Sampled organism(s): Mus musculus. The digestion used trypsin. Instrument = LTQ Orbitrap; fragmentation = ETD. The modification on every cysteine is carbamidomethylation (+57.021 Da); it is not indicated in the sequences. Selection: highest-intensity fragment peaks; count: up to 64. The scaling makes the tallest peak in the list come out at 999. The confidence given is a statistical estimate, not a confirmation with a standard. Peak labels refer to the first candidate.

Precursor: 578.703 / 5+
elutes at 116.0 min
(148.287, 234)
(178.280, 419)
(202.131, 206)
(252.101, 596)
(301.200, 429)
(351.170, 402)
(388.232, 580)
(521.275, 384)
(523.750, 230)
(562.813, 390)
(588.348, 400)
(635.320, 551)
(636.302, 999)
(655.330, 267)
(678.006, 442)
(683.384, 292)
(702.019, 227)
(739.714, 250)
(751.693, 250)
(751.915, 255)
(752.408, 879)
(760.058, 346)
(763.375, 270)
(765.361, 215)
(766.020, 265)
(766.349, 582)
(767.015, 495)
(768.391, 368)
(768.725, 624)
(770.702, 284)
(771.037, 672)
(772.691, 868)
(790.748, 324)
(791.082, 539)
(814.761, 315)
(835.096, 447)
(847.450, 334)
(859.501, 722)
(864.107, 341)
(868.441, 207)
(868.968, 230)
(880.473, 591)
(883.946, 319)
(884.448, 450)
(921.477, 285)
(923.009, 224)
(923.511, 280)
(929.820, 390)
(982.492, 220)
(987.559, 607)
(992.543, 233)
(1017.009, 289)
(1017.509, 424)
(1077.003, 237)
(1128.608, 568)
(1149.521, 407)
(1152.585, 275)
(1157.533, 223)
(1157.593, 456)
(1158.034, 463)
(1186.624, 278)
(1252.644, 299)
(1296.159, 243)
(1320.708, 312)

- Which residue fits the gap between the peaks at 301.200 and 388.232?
  The gap is 87.032, which matches serine (S), residue mass 87.032.

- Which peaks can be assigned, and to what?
  202.131: z2+ | 301.200: z3+ | 388.232: z4+ | 588.348: z6+ | 859.501: z9+ | 987.559: z10+ | 562.813: z11++ | 683.384: z13++ | 751.915: z14++ | 923.009: z17++ | 752.408: z21+++ | 790.748: z22+++ | 847.450: z24+++ | 880.473: z25+++ | 252.101: c2+ | 351.170: c3+ | 521.275: c5+ | 636.302: c6+ | 523.750: c10++ | 763.375: c14++ | 883.946: c16++ | 635.320: c17+++ | 678.006: c18+++ | 768.391: c21+++ | 835.096: c23+++ | 864.107: c24+++ | 768.725: c21+++ 13C | 791.082: z22+++ 13C | 884.448: c16++ 13C | 923.511: z17++ 13C

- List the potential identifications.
  SM[Oxidation]VVADSVSHITQHLQHQALSSISVAK (0.99)

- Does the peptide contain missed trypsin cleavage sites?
  No.

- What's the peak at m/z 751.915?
  The signal at m/z 751.915 corresponds to z14++, namely the last 14 residues (HLQHQALSSISVAK), charge 2+.

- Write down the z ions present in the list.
  z2, z3, z4, z6, z9, z10, z11, z13, z14, z17, z21, z22, z24 and z25.

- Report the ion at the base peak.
  Peak m/z 636.302 -> c6+: the first 6 residues (SMVVAD), charge 1+.